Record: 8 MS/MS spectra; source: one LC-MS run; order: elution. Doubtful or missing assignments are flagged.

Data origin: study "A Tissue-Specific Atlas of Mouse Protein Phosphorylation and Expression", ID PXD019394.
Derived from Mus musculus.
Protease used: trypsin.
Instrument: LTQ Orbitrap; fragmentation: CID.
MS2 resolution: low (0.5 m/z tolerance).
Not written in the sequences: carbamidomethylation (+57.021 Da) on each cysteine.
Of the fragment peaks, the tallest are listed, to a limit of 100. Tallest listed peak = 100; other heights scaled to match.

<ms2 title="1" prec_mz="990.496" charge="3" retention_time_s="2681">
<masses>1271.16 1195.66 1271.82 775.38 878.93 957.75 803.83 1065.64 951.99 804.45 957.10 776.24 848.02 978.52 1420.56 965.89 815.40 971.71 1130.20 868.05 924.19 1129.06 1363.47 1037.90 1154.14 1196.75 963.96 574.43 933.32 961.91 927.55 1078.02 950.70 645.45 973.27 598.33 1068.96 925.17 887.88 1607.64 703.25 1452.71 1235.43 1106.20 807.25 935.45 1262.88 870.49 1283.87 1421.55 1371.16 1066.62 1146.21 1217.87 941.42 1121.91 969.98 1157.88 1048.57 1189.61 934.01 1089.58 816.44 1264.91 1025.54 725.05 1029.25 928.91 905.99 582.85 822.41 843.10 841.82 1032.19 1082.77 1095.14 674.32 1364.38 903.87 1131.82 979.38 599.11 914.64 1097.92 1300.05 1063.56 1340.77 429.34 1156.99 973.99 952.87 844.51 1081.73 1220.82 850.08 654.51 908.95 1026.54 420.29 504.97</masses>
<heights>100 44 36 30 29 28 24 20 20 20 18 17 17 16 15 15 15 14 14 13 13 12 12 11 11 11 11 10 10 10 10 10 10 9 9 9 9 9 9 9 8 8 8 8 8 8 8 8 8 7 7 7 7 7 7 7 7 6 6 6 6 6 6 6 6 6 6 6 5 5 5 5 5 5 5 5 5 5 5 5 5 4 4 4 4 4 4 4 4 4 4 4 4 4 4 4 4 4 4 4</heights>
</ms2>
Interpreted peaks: y6 574.43; y7 +A 645.45; y9 +GI 815.40; y11 +PL 1025.54; y13 +P[Oxidation]G 1195.66; y13++ 598.33; y16 +P[Oxidation]GS 1452.71; y17++ +P 775.38; y18++ +G 803.83; y19++ +Q 868.05; y23++ 1029.25; y28++ 1271.16; y28+++ 848.02; y31+++ +AGQ 933.32; b14 1235.43; b15 +Q 1363.47; b16 +G 1420.56; b19++ +PP[Oxidation]G 844.51; b20++ +S 887.88; b22++ +P[Oxidation]G 973.27; b24++ +PL 1078.02; b20-H2O++ 878.93; b22-H2O++ 963.96; b24-H2O++ 1068.96; b26-H2O++ 1154.14; y32+++ or y22-H2O++ 971.71; y9 isotope 816.44; y11 isotope 1026.54; y13 isotope 1196.75; b15 isotope 1364.38; b16 isotope 1421.55
Top hit: GDAGQP[Oxidation]GEKGPPGAQGPP[Oxidation]GSP[Oxidation]GPLGIAGLTGAR
Posterior probability: 40%
Could also be: GDAGQPGEKGPP[Oxidation]GAQGPP[Oxidation]GSP[Oxidation]GPLGIAGLTGAR, 25%
Neutral mass: 2968.466 Da

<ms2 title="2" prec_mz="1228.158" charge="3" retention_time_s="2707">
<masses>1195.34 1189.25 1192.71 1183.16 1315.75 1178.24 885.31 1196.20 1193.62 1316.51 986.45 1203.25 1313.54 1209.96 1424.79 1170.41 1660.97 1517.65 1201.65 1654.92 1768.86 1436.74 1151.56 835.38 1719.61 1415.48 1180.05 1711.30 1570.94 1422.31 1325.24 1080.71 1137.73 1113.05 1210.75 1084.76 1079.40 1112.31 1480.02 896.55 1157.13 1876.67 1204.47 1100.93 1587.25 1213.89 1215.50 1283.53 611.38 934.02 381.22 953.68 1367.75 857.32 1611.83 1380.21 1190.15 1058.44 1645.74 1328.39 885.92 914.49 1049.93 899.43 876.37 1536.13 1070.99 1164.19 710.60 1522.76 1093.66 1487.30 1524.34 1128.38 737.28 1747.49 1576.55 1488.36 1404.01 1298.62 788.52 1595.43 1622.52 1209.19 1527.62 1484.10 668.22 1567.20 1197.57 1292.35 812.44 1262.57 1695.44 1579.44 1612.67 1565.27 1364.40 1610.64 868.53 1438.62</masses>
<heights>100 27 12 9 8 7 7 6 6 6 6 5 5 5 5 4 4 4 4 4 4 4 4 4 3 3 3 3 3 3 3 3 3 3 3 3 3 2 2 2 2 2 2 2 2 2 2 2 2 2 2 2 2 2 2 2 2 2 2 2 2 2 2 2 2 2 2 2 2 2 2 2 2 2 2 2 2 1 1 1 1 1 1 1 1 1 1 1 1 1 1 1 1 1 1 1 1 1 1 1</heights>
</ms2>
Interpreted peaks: y5 611.38; y17++ 986.45; y19++ +SV 1079.40; y21++ +PE 1192.71; b8 835.38; b26++ 1422.31; y21-H2O++ 1183.16; b23-H3PO4++ 1178.24; b24-H2O++ 1283.53; b31-H3PO4++ 1654.92; p-H3PO4+++ 1195.34
Top hit: GSSGHLS[Phospho]ESESCPESVSDGHCSVMMQEVTFSEK as its M+1 isotope
Posterior probability: 45%
Could also be: GSS[Phospho]GHLSESESCPESVSDGHCSVMMQEVTFSEK as its M+1 isotope, 25%; GS[Phospho]SGHLSESESCPESVSDGHCSVMMQEVTFSEK as its M+1 isotope, 20%; GSSGHLSES[Phospho]ESCPESVSDGHCSVMMQEVTFSEK as its M+1 isotope, 10%
Protein match: Coilin (Coil, Q5SU73)
Neutral mass: 3681.452 Da (M+1 peak)

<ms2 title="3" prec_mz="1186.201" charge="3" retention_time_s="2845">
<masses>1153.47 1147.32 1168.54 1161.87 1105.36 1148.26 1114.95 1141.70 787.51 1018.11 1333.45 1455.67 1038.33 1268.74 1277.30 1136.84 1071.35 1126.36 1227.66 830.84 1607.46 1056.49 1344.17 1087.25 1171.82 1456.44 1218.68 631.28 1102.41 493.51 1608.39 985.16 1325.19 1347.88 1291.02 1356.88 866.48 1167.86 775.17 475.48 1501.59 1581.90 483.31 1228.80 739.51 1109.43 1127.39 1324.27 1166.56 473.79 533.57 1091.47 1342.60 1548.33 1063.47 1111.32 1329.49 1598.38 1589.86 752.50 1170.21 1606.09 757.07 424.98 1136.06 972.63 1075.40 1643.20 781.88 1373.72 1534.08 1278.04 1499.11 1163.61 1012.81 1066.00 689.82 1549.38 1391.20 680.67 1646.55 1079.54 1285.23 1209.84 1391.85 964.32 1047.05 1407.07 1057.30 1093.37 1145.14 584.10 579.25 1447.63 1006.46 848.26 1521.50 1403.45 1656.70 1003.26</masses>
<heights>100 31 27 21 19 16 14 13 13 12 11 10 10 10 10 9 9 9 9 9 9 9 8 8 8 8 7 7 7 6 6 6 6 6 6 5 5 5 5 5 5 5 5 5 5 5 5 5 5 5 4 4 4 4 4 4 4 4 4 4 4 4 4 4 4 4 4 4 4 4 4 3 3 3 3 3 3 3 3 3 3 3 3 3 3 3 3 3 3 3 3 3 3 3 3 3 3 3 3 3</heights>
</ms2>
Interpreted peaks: y6 752.50; y8 +PD 964.32; y14++ 787.51; y15++ +S 830.84; y19++ 1018.11; y21++ +SS 1105.36; y24++ +SSA 1227.66; y25++ +V 1277.30; y26++ +I 1333.45; y27++ +D 1391.20; y28++ +E 1455.67; b7 775.17; b9 +DI 1003.26; b10 +V 1102.41; b15 1521.50; y8-H3PO4 866.48; y11-H3PO4 1163.61; y21-H3PO4++ 1056.49; y31-H3PO4+++ 1038.33; y33-H2O+++ 1141.70; p-H3PO4+++ 1153.47
Top hit: DTEGGWEDIVSSASSGTESSPQSPVTPDGKRS[Phospho]PK as its M+1 isotope
Posterior probability: 98%
Explained intensity: 37%
Protein match: Liprin-beta-2 (Ppfibp2, O35711)
Neutral mass: 3555.581 Da (M+1 peak)

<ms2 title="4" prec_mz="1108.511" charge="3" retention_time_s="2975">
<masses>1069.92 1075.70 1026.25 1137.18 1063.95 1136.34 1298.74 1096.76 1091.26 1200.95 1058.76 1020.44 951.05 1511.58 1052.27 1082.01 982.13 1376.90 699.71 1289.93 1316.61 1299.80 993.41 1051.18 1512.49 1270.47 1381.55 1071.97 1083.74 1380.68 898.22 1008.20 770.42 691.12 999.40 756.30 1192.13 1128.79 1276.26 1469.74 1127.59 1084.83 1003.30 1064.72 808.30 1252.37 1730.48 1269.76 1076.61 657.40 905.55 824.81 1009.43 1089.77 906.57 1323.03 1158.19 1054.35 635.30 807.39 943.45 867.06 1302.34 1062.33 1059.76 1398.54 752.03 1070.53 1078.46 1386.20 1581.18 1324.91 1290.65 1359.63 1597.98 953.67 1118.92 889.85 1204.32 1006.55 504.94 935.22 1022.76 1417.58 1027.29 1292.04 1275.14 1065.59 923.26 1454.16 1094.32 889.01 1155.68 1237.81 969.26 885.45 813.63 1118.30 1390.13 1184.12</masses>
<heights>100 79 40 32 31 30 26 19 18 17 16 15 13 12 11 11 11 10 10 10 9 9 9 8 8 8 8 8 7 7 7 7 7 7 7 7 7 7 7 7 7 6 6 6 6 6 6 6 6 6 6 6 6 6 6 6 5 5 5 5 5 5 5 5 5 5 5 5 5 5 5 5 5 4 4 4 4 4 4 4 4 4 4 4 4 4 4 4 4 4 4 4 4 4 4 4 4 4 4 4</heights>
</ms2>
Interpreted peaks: y8 898.22; y9 +Q 1026.25; y12 +ENE 1398.54; y12++ 699.71; y13 +L 1511.58; y19++ 1136.34; y20++ +K 1200.95; y22++ +PV 1298.74; y24+++ +SS[Phospho] 951.05; y27+++ +DQD 1069.92; b8 923.26; b9 +K 1051.18; y24-H3PO4++ 1376.90; y22-NH3++ or y22-H2O++ 1289.93; p-H3PO4+++ 1075.70; y13 isotope 1512.49
Top hit: NDQDSS[Phospho]PVKPCYLNILENEQQLNSATHK as its M+1 isotope
Posterior probability: 65%
Could also be: NDQDS[Phospho]SPVKPCYLNILENEQQLNSATHK as its M+1 isotope, 35%
Protein match: Pericentriolar material 1 protein (Pcm1, Q9R0L6)
Neutral mass: 3322.511 Da (M+1 peak)

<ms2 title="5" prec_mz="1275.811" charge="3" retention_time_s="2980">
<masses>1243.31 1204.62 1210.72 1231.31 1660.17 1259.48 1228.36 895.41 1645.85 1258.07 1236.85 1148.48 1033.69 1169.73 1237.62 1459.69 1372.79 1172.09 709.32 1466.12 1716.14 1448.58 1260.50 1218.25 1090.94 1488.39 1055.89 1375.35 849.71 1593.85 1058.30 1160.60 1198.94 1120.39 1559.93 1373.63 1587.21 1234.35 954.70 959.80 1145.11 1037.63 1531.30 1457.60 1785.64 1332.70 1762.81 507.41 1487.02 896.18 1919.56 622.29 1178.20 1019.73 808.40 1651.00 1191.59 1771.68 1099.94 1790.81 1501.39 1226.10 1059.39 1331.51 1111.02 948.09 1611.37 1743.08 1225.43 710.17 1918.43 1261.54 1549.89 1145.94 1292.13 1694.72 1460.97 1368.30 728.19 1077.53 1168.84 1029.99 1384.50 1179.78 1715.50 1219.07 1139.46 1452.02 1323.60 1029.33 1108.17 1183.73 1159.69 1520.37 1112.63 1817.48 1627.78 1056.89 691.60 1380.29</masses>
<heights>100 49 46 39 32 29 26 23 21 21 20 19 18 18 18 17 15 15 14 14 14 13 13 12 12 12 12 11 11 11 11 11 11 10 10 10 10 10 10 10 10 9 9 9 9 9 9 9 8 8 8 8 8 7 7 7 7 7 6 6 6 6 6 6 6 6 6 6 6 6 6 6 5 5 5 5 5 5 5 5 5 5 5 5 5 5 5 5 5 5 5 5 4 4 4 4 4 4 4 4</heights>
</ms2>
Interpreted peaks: y5 507.41; y6 +D 622.29; y7 +S 709.32; y8 +V 808.40; y9 +S 895.41; y10 +Y 1058.30; y12 +NS 1259.48; y13 +I 1372.79; y14 +S 1459.69; y16 +DA 1645.85; y18++ +FD 954.70; y20++ +SD 1055.89; y22++ +VE 1169.73; b8 1145.11; b11 +DLD 1488.39; b15 1918.43; b15++ 959.80; b16++ +F 1033.69; b17++ +D 1090.94; b18++ +D 1148.48; b23++ 1384.50; b24++ +Y 1466.12; b28++ 1660.17; y16-H2O 1627.78; y22-H2O++ 1160.60; b14-H2O 1785.64; b22-H3PO4++ 1292.13; b27-H2O++ 1593.85; b28-H3PO4++ 1611.37; y21++ or b29-H2O+++ 1120.39; p-H3PO4+++ 1243.31; y7 isotope 710.17; y10 isotope 1059.39; b8 isotope 1145.94; y12 isotope 1260.50; y13 isotope 1373.63
Top hit: KRS[Phospho]S[Phospho]S[Phospho]EDDDLDVESDFDDASINSYSVSDGSTSR
Posterior probability: 30%
Could also be: KRS[Phospho]S[Phospho]SEDDDLDVES[Phospho]DFDDASINSYSVSDGSTSR, 20%; KRS[Phospho]SS[Phospho]EDDDLDVES[Phospho]DFDDASINSYSVSDGSTSR, 20%; KRSS[Phospho]S[Phospho]EDDDLDVES[Phospho]DFDDASINSYSVSDGSTSR, 20%
Protein match: Chromodomain-helicase-DNA-binding protein 4 (Chd4, Q6PDQ2)
Neutral mass: 3824.411 Da

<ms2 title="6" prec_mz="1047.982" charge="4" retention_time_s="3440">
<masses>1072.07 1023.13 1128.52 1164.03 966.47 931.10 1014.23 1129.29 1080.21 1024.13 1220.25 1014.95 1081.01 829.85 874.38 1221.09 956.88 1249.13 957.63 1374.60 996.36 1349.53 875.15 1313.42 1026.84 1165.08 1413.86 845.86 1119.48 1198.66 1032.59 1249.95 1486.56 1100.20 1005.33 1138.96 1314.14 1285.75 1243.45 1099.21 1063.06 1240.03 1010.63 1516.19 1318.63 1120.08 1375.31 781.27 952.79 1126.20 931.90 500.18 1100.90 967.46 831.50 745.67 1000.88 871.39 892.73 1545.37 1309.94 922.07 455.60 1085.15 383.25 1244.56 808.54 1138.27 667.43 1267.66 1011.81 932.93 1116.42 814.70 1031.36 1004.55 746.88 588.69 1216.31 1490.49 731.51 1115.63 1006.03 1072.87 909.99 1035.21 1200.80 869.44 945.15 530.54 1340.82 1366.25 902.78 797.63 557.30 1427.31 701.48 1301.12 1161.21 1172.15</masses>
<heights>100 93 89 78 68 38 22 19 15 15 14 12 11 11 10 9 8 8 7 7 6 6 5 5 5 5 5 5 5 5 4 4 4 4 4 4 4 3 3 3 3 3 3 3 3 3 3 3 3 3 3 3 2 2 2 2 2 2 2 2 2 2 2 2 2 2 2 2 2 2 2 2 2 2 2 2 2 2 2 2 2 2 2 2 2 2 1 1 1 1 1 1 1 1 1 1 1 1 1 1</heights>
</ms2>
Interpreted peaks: y16++ 956.88; y18++ +DD 1072.07; y19++ +L 1128.52; y20++ +A 1164.03; y21++ +L 1220.25; y22++ +G 1249.13; y25++ +EAE 1413.86; b7 871.39; b15++ 874.38; b16++ +L 931.10; b20++ 1138.27; b18-H2O++ 1014.23; b17++ or b8-H2O 966.47
Top hit: DYRPIPELDVYEAEGLALDDEDVEELTAS[Phospho]QREAAER as its M+2 isotope
Posterior probability: 80%
Could also be: DYRPIPELDVYEAEGLALDDEDVEELT[Phospho]ASQREAAER as its M+2 isotope, 15%
Protein match: DNA replication licensing factor MCM2 (Mcm2, P97310)
Neutral mass: 4187.899 Da (M+2 peak)

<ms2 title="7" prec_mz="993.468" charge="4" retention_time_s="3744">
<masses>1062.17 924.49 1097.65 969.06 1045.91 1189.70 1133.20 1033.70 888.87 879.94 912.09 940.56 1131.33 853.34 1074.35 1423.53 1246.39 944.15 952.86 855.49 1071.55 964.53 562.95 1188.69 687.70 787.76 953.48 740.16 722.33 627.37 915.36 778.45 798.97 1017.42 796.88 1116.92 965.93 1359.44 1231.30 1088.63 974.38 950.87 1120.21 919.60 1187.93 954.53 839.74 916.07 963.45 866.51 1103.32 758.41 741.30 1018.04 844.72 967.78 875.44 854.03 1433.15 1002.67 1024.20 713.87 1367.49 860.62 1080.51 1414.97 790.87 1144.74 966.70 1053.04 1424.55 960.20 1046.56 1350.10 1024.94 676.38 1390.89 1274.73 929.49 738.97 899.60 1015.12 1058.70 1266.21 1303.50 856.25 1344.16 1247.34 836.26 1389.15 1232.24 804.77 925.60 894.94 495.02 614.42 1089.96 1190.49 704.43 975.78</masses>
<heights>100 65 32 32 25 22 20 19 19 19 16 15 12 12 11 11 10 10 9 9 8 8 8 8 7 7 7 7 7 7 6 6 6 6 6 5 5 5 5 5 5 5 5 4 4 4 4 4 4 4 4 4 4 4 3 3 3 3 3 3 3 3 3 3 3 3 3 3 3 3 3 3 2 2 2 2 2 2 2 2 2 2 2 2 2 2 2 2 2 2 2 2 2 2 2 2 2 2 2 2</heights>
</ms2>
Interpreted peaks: y6 758.41; y14++ 855.49; y16++ +GL 940.56; y18++ +EG 1033.70; y19++ +G 1062.17; y20++ +A 1097.65; y21++ +A 1133.20; y22++ +L 1189.70; y23++ +L 1246.39; b6 836.26; b14++ 853.34; b15++ +A 888.87; b16++ +A 924.49; b17++ +G 952.86; b20++ +EGG 1074.35; b21++ +L 1131.33; b16-H3PO4++ 875.44; b17-H2O++ 944.15; b19++ or y29+++ 1045.91; b29+++ or b30-H3PO4+++ 1071.55; b26++ or b27-H3PO4++ 1423.53
Top hit: RTS[Phospho]S[Phospho]EDLRDATSLLAAGEGGLLDEVEPLRPDELER as its M+1 isotope
Posterior probability: 40%
Could also be: RT[Phospho]SS[Phospho]EDLRDATSLLAAGEGGLLDEVEPLRPDELER as its M+1 isotope, 15%; RT[Phospho]S[Phospho]SEDLRDATSLLAAGEGGLLDEVEPLRPDELER as its M+1 isotope, 15%; RTS[Phospho]SEDLRDATS[Phospho]LLAAGEGGLLDEVEPLRPDELER as its M+1 isotope, 5%
Neutral mass: 3969.843 Da (M+1 peak)

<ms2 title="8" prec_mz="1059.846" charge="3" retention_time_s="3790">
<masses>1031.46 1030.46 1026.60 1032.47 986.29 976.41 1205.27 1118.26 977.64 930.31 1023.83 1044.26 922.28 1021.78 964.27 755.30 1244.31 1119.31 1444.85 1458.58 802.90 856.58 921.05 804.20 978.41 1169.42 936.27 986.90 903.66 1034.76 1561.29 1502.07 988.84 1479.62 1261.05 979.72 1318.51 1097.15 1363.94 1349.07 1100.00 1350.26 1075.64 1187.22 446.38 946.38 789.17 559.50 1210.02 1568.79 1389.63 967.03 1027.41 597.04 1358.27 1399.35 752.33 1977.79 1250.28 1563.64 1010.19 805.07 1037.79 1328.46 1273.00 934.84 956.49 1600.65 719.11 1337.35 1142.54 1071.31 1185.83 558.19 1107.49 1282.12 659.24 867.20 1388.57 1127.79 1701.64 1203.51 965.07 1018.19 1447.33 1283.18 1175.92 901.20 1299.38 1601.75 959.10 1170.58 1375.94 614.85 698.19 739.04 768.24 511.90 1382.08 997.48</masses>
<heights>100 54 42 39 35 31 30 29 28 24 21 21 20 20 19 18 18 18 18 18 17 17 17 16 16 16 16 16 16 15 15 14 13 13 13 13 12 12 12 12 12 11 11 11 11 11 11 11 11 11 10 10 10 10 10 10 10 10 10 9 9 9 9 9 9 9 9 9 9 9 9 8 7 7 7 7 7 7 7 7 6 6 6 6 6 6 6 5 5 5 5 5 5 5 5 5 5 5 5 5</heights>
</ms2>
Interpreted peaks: y9 1031.46; y10 +S 1118.26; y11 +S 1205.27; y12 +L 1318.51; y14++ +AL 752.33; y25++ 1388.57; b10 1203.51; b12 +LM 1447.33; b16++ 930.31; b17++ +L 986.90; b18++ +S 1030.46; b22++ 1244.31; b27++ 1502.07; b11-NH3 1299.38; b21++ or y11-H2O 1187.22; y9 isotope 1032.47; y10 isotope 1119.31
Top hit: LCKENSLDDQLMN[Deamidated]LALLSSPEDMIEAAR
Posterior probability: 50%
Could also be: LCKENSLDDQLMNLALLSSPEDMIEAAR as its M+1 isotope, 35%
Neutral mass: 3176.516 Da